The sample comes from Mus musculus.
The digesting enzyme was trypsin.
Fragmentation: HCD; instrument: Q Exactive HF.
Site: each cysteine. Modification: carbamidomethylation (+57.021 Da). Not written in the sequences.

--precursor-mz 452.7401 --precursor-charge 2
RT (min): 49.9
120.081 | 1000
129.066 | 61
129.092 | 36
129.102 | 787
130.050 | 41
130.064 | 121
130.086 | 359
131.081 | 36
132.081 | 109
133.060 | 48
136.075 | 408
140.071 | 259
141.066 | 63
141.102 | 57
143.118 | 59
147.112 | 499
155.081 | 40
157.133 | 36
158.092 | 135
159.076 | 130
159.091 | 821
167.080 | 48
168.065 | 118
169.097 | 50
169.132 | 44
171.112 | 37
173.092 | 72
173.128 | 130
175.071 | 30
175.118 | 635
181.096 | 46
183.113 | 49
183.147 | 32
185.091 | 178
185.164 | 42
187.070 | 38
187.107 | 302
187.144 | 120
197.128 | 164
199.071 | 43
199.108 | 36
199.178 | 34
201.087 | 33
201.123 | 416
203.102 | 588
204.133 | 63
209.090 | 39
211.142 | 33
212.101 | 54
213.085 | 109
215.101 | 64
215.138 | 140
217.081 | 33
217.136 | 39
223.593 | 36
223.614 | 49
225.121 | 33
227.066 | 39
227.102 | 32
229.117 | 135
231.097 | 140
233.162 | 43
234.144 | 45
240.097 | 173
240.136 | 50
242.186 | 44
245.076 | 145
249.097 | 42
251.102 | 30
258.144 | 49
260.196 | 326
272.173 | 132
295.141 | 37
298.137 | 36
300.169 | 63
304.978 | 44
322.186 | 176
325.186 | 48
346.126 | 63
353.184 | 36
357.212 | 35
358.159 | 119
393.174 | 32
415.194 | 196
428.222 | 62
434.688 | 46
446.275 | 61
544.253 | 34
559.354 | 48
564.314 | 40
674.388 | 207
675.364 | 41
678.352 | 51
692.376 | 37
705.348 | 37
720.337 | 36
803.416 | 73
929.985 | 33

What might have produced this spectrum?
1. TEDLWLK (secure)

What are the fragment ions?
y(1)-H2O 129.102
y(1)-NH3 130.086
y(1) 147.112
imm W 159.091
a(2) 203.102
b(2)-H2O 213.085
b(2) 231.097
y(2)-H2O 242.186
y(2) 260.196
b(3) 346.126
internal EDL 358.159
internal DLW 415.194
y(3) 446.275
y(4) 559.354
y(5) 674.388
y(6) 803.416

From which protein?
Dual serine/threonine and tyrosine protein kinase (Dstyk, Q6XUX1), residues 616 to 622.

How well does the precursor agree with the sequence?
The m/z calculates to 452.7424, so the error is -5.0 ppm.